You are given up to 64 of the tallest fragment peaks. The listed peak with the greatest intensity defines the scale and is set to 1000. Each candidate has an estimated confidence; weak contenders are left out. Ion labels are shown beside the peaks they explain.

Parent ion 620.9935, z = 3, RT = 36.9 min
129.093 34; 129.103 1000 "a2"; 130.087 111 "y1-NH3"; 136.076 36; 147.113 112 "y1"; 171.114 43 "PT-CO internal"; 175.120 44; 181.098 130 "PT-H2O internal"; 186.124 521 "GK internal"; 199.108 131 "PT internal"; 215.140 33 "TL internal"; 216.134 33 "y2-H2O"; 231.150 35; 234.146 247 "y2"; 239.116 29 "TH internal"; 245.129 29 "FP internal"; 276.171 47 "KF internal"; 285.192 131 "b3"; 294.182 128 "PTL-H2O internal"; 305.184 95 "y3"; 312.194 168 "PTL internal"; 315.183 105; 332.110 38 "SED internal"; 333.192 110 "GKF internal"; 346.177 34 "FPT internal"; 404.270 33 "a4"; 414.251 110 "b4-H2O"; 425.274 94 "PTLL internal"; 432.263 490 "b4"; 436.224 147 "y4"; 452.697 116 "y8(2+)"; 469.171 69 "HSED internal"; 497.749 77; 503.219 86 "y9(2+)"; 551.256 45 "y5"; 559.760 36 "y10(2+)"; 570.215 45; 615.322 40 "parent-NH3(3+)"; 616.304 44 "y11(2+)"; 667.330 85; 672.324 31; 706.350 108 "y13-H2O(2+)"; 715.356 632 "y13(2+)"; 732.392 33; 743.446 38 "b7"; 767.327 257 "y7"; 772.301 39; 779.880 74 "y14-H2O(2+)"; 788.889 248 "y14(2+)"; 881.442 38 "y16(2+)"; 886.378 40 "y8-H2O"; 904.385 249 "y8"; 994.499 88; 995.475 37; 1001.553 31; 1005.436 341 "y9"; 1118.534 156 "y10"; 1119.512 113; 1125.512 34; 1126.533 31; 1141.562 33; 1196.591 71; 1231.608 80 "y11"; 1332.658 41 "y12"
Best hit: VGKFPTLLTHSEDMASK (99%)
Formula: C82H133N21O26S
Bonds covered: 14 of 16

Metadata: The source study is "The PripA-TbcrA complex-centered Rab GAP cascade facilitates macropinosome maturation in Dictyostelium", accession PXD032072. The sample was obtained from Dictyostelium discoideum. Enzyme: trypsin. Instrument = Q Exactive; fragmentation = HCD.